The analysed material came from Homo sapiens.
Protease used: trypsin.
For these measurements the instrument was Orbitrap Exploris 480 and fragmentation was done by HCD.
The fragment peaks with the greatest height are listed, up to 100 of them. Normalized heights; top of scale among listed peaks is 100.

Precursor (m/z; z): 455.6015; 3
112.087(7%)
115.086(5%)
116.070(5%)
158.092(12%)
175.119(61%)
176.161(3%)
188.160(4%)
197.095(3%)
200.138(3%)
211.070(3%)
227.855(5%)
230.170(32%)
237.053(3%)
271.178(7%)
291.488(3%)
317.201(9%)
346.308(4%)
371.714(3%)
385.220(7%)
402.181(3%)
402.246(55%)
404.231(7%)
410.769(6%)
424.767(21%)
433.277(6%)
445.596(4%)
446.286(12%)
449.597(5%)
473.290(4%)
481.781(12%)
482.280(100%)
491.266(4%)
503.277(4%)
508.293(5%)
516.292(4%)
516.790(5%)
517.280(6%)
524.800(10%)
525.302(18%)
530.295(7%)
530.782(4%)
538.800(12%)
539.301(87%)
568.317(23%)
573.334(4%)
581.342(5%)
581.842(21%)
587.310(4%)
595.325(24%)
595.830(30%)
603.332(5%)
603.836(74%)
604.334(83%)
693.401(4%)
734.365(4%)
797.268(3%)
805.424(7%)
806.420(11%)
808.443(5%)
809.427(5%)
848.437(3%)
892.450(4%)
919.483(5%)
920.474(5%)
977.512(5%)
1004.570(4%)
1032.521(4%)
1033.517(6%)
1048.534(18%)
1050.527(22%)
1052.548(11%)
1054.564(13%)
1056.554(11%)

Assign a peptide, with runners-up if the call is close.
(+229.16)-SSSK(+229.16)DNIR, 0.99

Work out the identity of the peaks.
112.087	immonium R-NH3
158.092	y1-NH3
175.119	y1
230.170	tag ion
271.178	y2-NH3
317.201	b1
385.220	y3-NH3
402.246	y3
404.231	b2
424.767	b4^2
449.597	parent-H2O^3
473.290	int K(+229.16)D
482.280	b5^2
491.266	b3
516.292	y7-NH3^2
516.790	y7-NH3^2 13C
524.800	y7^2
530.295	b6-H2O^2
530.782	b6-NH3^2
539.301	b6^2

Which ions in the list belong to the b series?
b1, b2, b3, b4, b5 and b6.